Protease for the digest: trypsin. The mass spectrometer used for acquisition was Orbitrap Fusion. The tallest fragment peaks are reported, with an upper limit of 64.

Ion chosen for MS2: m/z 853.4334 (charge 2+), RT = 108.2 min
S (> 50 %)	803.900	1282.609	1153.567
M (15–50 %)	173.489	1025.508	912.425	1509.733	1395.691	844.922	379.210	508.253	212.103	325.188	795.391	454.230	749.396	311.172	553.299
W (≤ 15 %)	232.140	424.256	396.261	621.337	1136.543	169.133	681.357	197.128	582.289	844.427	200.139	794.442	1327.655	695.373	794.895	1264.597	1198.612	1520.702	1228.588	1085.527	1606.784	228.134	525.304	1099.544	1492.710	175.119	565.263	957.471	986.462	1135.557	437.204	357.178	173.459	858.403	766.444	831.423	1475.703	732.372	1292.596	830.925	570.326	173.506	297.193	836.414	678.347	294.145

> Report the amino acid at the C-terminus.
Arginine [R].

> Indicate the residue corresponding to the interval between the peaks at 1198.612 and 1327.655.
The observed gap, 129.043, agrees with the residue mass of glutamate (E), 129.043.

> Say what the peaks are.
a2	169.133
y1	175.119
b2	197.128
NL-CO internal	200.139
PN internal	212.103
NL internal	228.134
y2	232.140
b3-NH3	294.145
b3	311.172
PNL internal	325.188
NLE internal	357.178
y3	379.210
a4	396.261
b4	424.256
PNLE internal	454.230
y4	508.253
a5	525.304
b5	553.299
PNLEQ internal	582.289
y5	621.337
b6	681.357
PNLEQL internal	695.373
y6-NH3	732.372
y6	749.396
a7	766.444
b7	794.442
y13-H2O 2+	794.895
y13-NH3 2+	795.391
y13 2+	803.900
p-H2O 2+	844.427
p-NH3 2+	844.922
y7	912.425
b8	957.471
y8	1025.508
b9	1085.527
y9-H2O	1135.557
y9-NH3	1136.543
y9	1153.567
b10	1198.612
y10-H2O	1264.597
y10	1282.609
b11	1327.655
y11	1395.691
y12-NH3	1492.710
y12	1509.733
y13	1606.784

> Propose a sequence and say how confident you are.
VPNLEQLM(+31.99)QLEFGR - very likely

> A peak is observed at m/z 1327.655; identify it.
m/z 1327.655 corresponds to b11, i.e. the first 11 residues (VPNLEQLMQLE), charge 1+.

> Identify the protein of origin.
Collagen alpha-3(VI) chain (COL6A3, A0A8D0XST9), residues 1984 to 1997; the same sequence is also encoded elsewhere (other genes: 96).

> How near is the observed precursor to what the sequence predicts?
Computed m/z 853.4325, giving +1.0 ppm error.

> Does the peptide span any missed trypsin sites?
Missed sites: 0.